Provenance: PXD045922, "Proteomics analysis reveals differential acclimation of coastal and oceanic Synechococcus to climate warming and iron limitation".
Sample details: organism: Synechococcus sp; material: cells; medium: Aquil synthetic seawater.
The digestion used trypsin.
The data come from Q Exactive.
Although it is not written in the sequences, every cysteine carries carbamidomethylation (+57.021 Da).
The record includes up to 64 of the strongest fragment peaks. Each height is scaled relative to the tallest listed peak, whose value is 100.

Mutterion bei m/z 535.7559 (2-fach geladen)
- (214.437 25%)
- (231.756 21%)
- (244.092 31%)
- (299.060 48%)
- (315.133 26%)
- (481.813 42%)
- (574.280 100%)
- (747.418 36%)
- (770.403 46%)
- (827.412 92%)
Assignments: b2 at 244.092, y6 at 574.280, y8 at 770.403, y9 at 827.412
Top hit: NEGPVGGPGMR (confidence 90%)
Formula: C43H71N15O15S | Mass error: -0.2 ppm | Explained intensity: 58% | Bonds covered: 3 of 10 | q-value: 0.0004 | Measured neutral mass: 1069.497 Da | Residues the ladder does not order: N1-E2, P4-V5, G6-R11